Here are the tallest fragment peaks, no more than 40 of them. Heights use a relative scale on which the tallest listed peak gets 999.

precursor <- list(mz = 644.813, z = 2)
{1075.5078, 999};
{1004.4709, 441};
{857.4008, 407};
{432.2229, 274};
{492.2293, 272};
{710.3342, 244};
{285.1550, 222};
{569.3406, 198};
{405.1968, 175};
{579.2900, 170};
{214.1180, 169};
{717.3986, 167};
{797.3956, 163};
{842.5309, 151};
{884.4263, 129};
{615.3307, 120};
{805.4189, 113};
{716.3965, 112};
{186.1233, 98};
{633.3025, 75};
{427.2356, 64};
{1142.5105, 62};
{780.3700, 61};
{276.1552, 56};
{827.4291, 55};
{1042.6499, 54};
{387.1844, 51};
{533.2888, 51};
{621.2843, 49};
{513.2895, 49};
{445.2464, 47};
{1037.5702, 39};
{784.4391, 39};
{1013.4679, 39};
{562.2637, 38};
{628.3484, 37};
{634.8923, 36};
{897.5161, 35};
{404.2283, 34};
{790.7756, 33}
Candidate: NVAFFAFSEEK
Probability: 0.99
Close rivals: none
Mods: none; Elemental formula: C61H85N13O18; Backbone bonds with an ion: 8 of 10; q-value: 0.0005
Peak assignments: {"a2": 186.1233, "b2": 214.1180, "y2": 276.1552, "b3": 285.1550, "y3-H2O": 387.1844, "a4": 404.2283, "y3": 405.1968, "b4": 432.2229, "y4": 492.2293, "b5-NH3": 562.2637, "b5": 579.2900, "y5-H2O": 621.2843, "b6-NH3": 633.3025, "y6": 710.3342, "b7-NH3": 780.3700, "b7": 797.3956, "y7": 857.4008, "b8": 884.4263, "y8": 1004.4709, "b9": 1013.4679, "y9": 1075.5078, "b10": 1142.5105}

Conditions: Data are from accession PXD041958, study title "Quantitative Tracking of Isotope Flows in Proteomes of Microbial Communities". For digestion, trypsin was used. Precursors were fragmented using CID; instrument: LTQ Orbitrap Velos.